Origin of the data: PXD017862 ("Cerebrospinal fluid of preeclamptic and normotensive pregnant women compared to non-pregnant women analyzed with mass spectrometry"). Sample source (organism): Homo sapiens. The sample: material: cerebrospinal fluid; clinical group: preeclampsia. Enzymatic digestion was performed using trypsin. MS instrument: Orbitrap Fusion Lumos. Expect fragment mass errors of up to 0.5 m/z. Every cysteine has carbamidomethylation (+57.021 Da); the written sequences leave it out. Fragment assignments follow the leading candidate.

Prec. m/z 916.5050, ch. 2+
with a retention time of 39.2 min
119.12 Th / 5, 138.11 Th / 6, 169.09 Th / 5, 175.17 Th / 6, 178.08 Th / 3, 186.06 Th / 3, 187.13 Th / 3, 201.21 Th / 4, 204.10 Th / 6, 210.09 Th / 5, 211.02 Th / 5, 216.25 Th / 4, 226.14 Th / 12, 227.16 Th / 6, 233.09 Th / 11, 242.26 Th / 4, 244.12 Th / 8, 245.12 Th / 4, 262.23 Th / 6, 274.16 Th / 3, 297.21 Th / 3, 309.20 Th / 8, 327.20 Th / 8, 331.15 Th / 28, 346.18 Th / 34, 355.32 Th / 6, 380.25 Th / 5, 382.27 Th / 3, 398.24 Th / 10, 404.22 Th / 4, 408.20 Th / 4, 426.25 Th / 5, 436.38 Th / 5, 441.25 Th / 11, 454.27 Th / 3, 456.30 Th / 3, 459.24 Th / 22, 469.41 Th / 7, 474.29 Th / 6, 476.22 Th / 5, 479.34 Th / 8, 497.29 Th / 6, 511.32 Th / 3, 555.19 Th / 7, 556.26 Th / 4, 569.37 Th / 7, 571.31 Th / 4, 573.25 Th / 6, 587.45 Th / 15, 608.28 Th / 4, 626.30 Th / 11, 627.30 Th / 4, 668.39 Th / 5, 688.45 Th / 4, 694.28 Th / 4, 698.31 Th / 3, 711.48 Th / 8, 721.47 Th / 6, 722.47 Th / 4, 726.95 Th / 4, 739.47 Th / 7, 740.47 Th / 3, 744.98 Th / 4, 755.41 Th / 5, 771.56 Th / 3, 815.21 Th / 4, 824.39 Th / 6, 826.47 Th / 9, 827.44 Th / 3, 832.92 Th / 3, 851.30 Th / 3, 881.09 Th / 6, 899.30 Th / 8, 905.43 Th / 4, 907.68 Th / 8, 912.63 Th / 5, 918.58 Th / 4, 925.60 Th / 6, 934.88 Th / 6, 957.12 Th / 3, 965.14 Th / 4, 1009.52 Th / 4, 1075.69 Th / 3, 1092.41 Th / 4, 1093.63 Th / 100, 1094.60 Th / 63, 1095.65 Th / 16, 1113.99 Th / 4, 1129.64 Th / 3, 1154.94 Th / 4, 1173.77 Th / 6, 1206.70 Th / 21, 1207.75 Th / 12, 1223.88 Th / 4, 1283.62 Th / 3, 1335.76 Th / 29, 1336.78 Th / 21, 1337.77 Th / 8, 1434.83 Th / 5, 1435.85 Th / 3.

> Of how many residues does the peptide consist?
Residue count: 18.

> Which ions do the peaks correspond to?
y(1) +R at 175.17, y(7) at 755.41, y(8) +A at 826.47, y(9) +V at 925.60, y(11) +PA at 1093.63, y(12) +L at 1206.70, y(13) +E at 1335.76, y(13)^2 at 668.39, y(14) +V at 1434.83, b(2) +AP at 169.09, b(3) +Q at 297.21, b(4) +T at 398.24, b(5) +V at 497.29, b(6) +E at 626.30, b(7) +L at 739.47, y(11)-H2O at 1075.69, b(4)-H2O at 380.25, b(5)-H2O at 479.34, b(6)-H2O at 608.28, b(7)-H2O at 721.47, a(7) at 711.48, precursor-H2O^2 at 907.68, b(6) iso1 at 627.30, b(7) iso1 at 740.47, y(8) iso1 at 827.44, y(11) iso1 at 1094.60, y(12) iso1 at 1207.75, y(13) iso1 at 1336.78, y(14) iso1 at 1435.85

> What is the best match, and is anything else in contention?
APQTVELPAVAGHTLTAR
How sure: very high
Runners-up: none found

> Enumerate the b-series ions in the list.
b2, b3, b4, b5, b6 and b7.

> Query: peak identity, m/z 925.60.
What appears at m/z 925.60 is y(9), namely the last 9 residues (VAGHTLTAR), charge 1+.

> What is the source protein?
Multiple epidermal growth factor-like domains protein 8 (MEGF8, Q7Z7M0), residues 1611 to 1628.